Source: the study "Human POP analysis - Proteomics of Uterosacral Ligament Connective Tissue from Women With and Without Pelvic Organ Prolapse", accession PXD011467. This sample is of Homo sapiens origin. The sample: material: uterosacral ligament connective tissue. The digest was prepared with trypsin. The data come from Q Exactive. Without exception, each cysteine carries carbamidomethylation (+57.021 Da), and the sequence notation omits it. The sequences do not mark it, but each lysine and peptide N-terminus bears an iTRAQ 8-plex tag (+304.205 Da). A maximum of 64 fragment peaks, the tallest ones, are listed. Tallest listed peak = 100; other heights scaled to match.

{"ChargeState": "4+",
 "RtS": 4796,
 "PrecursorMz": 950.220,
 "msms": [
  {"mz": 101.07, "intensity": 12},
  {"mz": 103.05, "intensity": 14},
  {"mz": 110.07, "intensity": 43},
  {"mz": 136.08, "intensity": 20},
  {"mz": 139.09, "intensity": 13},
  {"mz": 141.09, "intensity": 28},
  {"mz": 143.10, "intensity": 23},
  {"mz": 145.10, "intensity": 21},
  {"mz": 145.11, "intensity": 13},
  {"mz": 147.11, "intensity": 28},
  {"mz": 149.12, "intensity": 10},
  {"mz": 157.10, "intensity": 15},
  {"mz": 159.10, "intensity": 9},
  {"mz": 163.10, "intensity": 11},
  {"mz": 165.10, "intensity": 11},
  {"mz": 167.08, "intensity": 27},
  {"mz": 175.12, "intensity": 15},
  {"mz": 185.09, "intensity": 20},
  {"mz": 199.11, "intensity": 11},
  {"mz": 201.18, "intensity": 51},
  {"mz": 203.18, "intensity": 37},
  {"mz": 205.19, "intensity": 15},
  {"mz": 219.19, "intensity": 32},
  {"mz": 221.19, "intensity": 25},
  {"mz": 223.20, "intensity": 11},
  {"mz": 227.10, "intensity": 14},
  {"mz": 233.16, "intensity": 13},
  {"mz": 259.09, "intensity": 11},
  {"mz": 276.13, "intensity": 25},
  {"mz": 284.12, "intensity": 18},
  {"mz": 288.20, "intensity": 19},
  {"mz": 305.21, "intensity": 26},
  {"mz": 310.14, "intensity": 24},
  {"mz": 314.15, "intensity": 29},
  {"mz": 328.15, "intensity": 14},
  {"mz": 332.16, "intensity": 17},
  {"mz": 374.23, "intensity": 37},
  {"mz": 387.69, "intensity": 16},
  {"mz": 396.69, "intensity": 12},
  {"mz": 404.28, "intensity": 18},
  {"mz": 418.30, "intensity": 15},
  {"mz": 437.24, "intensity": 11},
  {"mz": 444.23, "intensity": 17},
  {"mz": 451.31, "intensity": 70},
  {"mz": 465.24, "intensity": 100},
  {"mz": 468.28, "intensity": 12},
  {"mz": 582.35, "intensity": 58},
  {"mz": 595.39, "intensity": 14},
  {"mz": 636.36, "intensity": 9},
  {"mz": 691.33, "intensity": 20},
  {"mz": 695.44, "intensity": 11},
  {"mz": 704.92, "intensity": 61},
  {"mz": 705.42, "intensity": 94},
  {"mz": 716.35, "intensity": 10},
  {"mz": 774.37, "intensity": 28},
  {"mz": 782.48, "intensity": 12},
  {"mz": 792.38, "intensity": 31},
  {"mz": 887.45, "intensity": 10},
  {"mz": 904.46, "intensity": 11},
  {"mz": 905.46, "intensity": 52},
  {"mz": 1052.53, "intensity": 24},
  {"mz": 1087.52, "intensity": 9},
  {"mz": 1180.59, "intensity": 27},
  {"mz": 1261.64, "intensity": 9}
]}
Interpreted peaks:
- y1, 451.31
- y2, 582.35
- y3, 695.44
- y4, 782.48
- y17++, 1087.52
- b1, 465.24
- b3, 691.33
- b4, 792.38
- b5, 905.46
- b6, 1052.53
- b7, 1180.59
- b4-H2O, 774.37
- b5-H2O, 887.45
- a1, 437.24
- internal PET-H2O, 310.14
- internal PSF-H2O, 314.15
- internal PET, 328.15
- internal PSF, 332.16
- internal PETLFQ, 716.35
- imm Q, 101.07
- imm H, 110.07
- imm Y, 136.08
Best candidate: CPETLFQPSFIGMESAGIHETTYN[Deamidated]SIMK
ID confidence: moderate, 70%
Other candidates: CPETLFQPSFIGMESAGIHETTYNSIMK isolated at M+1 [very low, 5%]; anything else [very low, 25%]
A deamidated peptide is hard to tell from a heavier isotope of the unmodified one.